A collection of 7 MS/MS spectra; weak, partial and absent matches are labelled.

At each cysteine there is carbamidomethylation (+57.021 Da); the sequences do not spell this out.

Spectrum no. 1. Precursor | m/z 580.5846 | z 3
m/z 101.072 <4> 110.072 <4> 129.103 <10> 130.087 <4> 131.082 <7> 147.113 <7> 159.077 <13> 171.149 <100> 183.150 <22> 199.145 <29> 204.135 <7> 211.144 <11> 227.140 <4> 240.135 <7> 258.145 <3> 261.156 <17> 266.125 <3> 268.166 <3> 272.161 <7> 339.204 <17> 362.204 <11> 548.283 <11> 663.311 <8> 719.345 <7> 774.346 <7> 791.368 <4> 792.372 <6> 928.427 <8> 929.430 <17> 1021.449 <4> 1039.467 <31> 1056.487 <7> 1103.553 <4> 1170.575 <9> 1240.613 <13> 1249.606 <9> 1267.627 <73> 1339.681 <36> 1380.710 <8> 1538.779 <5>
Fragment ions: y5+ (548.28); y6+ (663.31); y5-NH3++ (266.13); b3-H2O+ (268.17); Imm-Q (101.07)
Peptide call: VSVSDDVGMDADSASQR via the M+1 peak, tentative; else QAM[Oxidation]DPAAADLYEEDGK, speculative
Precursor neutral mass: 1738.732 Da (M+1 peak)

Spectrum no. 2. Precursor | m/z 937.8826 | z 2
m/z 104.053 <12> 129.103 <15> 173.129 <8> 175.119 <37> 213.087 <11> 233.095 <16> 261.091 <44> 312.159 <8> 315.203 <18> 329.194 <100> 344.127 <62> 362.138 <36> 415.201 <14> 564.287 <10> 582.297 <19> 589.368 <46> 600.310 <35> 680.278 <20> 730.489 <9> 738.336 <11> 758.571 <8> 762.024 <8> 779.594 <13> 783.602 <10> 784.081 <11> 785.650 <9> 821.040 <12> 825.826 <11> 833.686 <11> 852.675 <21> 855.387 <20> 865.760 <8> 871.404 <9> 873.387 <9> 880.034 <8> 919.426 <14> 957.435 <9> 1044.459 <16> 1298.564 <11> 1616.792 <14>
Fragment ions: y1+ (175.12); y3+ (329.19); y6+ (680.28); b2+ (261.09); b3+ (362.14); y6-H3PO4+ (582.30); y10-H3PO4+ (957.44); b3-H2O+ (344.13); a2+ (233.10); Imm-M (104.05)
Peptide call: METVSNASSSSNPSS[Phospho]PGR, fair; else METVSNASSSSNPS[Phospho]SPGR, speculative; else METVSNASS[Phospho]SSNPSSPGR, speculative
Precursor neutral mass: 1873.751 Da

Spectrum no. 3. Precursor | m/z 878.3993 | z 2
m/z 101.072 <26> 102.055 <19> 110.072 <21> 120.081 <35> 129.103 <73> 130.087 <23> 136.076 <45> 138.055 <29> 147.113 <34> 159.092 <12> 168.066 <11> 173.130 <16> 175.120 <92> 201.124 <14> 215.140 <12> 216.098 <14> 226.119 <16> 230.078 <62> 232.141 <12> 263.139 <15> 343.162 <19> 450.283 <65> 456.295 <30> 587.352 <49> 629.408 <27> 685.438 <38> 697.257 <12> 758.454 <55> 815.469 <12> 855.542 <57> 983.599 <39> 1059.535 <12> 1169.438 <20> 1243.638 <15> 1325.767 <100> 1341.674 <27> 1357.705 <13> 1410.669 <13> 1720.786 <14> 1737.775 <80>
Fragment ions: y1+ (175.12); y5+ (587.35); y7+ (815.47); y9+ (1059.54); y12+ (1410.67); b6+ (697.26); b10+ (1169.44); a1+ (102.06)
Peptide call: ESEITDEDIDGILER, carrying a sodium ion in place of a proton (+21.982 Da) at an undetermined site, tentative
Precursor neutral mass: 1754.784 Da

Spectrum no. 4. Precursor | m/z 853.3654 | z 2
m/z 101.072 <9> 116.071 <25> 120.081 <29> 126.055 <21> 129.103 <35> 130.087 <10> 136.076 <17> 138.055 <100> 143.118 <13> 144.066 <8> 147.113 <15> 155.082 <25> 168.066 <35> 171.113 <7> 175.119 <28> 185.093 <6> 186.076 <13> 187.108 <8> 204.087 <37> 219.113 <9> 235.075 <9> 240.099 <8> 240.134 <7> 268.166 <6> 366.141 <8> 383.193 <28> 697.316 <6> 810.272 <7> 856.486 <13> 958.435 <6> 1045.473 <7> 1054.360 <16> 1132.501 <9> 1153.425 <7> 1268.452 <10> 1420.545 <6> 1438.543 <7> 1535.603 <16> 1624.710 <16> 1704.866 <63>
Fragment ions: y1+ (116.07); y2+ (187.11); y11+ (1054.36); y12+ (1153.43); y13+ (1268.45); y15+ (1438.54); y16+ (1535.60); b2+ (171.11); b3+ (268.17); y15-H2O+ (1420.55); a2+ (143.12)
Peptide call: GIPGLDVEDDEEGGGGAP and a sodium ion in place of a proton (+21.982 Da), position not fixed by the fragments, tentative
Precursor neutral mass: 1704.716 Da

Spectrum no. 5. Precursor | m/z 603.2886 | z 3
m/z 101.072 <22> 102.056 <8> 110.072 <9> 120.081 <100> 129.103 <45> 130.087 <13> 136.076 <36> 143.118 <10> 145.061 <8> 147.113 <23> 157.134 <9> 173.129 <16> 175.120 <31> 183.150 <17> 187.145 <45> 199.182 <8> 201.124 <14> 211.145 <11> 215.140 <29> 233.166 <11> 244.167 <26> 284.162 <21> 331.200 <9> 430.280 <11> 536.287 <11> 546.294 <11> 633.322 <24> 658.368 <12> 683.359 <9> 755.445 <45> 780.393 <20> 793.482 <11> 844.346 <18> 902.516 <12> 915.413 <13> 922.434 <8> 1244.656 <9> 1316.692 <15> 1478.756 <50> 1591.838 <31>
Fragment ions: y1+ (147.11); y2+ (244.17); y3+ (331.20); y5+ (546.29); y6+ (633.32); y7+ (780.39); b2+ (145.06); b8+ (844.35); y1-H2O+ (129.10); y1-NH3+ (130.09); Imm-Q (101.07); Imm-F (120.08); Imm-Y (136.08)
Peptide call: SGQSALYDALFSSQSPK plus a sodium ion in place of a proton (+21.982 Da), site not determined, good
Precursor neutral mass: 1806.844 Da

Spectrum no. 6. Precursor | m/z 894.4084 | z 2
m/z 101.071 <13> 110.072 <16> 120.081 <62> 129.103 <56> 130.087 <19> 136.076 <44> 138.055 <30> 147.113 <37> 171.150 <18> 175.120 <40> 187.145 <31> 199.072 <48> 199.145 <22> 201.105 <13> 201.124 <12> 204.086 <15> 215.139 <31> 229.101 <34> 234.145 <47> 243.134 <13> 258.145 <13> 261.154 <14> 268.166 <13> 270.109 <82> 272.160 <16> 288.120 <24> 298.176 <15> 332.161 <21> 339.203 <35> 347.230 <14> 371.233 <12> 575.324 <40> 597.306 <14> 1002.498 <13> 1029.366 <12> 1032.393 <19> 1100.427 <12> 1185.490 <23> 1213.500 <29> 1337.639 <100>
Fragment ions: y1+ (147.11); y2+ (234.15); y3+ (347.23); y5+ (575.32); y12+ (1337.64); b3+ (288.12); b11+ (1213.50); y1-H2O+ (129.10); y1-NH3+ (130.09); b2-H2O+ (199.07); b3-H2O+ (270.11); int PM-CO (201.11); int IS (201.12); int PM (229.10); int AYP (332.16); Imm-Y (136.08)
Peptide call: DTAYPETNDAIPMISK with a sodium ion in place of a proton (+21.982 Da) (unlocalised), good
From protein: Structural maintenance of chromosomes protein 3 (SMC3, Q9UQE7) | Protein positions: 597-612 | Precursor neutral mass: 1786.802 Da

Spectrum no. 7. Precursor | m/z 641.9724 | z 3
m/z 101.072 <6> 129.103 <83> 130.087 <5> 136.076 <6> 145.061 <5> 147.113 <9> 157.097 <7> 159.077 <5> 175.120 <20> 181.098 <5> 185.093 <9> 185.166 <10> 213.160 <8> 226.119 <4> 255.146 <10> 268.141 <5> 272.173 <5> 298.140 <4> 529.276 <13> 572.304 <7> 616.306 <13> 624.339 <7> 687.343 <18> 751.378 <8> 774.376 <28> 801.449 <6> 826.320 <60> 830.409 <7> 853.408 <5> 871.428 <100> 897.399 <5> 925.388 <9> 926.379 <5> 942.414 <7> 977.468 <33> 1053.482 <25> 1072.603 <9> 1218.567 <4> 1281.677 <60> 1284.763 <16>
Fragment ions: y1+ (175.12); y4+ (529.28); y5+ (616.31); y6+ (687.34); y7+ (774.38); y8+ (871.43); b2+ (145.06); b8+ (826.32); b9+ (925.39); b10+ (1053.48); a9+ (897.40); int PS-CO (157.10); int SA (159.08); int PS (185.09); int PQ (226.12); Imm-Q (101.07)
Peptide call: SGSSQELDVKPSASPQER, carrying a sodium ion in place of a proton (+21.982 Da) at an undetermined site, good
From protein: Serine/arginine repetitive matrix protein 2 (SRRM2, Q9UQ35) | Protein positions: 1539-1556 | Precursor neutral mass: 1922.895 Da

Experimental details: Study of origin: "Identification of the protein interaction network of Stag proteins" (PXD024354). Sample species: Homo sapiens. Peptides were generated by digestion with trypsin. Tandem mass spectra were obtained on Q Exactive. The peak lists were processed by MaxQuant, which moves fragments of known charge to their 1+ m/z.